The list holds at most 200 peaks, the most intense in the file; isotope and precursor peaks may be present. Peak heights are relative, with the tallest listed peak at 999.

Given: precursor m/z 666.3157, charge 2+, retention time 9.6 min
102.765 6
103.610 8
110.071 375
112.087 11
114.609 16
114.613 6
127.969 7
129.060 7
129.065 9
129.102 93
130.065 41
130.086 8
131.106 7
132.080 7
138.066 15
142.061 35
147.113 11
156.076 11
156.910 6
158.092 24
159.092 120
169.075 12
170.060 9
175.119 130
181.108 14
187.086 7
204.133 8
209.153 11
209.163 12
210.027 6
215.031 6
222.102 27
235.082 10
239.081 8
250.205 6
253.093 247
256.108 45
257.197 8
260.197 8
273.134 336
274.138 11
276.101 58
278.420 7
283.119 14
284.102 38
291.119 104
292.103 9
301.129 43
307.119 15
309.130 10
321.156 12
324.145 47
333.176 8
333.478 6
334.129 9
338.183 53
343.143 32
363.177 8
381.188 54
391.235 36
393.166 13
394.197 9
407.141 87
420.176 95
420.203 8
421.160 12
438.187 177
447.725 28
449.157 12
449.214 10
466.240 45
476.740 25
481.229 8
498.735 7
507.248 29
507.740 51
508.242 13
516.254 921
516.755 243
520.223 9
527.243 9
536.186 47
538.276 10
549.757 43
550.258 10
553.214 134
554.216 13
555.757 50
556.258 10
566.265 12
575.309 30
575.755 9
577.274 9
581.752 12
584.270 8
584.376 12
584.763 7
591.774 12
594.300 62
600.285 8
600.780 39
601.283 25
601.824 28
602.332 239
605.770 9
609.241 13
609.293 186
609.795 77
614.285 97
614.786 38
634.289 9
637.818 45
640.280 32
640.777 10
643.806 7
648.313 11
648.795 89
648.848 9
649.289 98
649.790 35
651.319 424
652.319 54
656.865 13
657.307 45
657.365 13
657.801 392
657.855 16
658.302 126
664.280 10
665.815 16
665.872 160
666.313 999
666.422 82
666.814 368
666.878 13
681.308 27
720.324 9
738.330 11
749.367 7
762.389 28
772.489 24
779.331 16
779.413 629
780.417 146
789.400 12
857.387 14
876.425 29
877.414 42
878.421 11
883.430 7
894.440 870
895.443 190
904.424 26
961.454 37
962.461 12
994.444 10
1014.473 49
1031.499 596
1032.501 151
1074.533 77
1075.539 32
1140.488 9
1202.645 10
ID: NWHDKGQQYR, 99%
Modifications: none
Mass error: +0.1 ppm
Matched intensity: 78%
From protein: Apolipoprotein L1 (APOL1, O14791)
Position in protein: 128-137
Species: Homo sapiens
Peak annotations:
- 666.313: p^2
- 516.254: y8^2
- 894.440: y7
- 779.413: y6
- 1031.499: y8
- 651.319: y5
- 657.801: p-NH3^2
- 110.071: immonium H
- 666.814: p^2 iso1
- 273.134: a2
- 253.093: HD internal
- 516.755: y8^2 iso1
- 895.443: y7 iso1
- 609.293: y9^2
- 438.187: b3
- 1032.501: y8 iso1
- 780.417: y6 iso1
- 553.214: b4
- 175.119: y1
- 658.302: p-NH3^2 iso1
- 159.092: immonium W
- 420.176: b3-H2O
- 609.795: y9^2 iso1
- 594.300: y4
- 652.319: y5 iso1
- 381.188: HDK internal
- 338.183: y2
- 507.740: y8-NH3^2
- 1014.473: y8-NH3
- 324.145: WH internal
- 536.186: b4-NH3
- 466.240: y3
- 657.307: p-H2O^2
- 301.129: b2
- 877.414: y7-NH3
- 600.780: y9-NH3^2
- 284.102: b2-NH3
- 876.425: y7-H2O
- 507.248: y8-H2O^2
- 762.389: y6-NH3
- 447.725: y7^2
- 681.308: b5
- 601.283: y9-NH3^2 iso1
- 158.092: y1-NH3
- 283.119: b2-H2O
- 508.242: y8-NH3^2 iso1
- 554.216: b4 iso1
- 321.156: y2-NH3
- 421.160: b3-NH3
- 112.087: immonium R-NH3
- 274.138: a2 iso1
- 878.421: y7-NH3 iso1
- 738.330: b6
- 449.214: y3-NH3
- 994.444: b8
- 664.280: b5-NH3
- 634.289: y5-NH3
- 1140.488: b9-NH3
- 720.324: b6-H2O
- 577.274: y4-NH3
- 600.285: y9-H2O^2

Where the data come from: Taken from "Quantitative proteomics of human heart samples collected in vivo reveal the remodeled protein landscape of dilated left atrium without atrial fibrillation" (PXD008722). The biological source of the sample is Homo sapiens. Sample conditions: material: right atrium biopsy; clinical group: mitral valve regurgitation; fraction: 11. Digestion of the proteins employed trypsin. Run on Q Exactive, fragmented with HCD.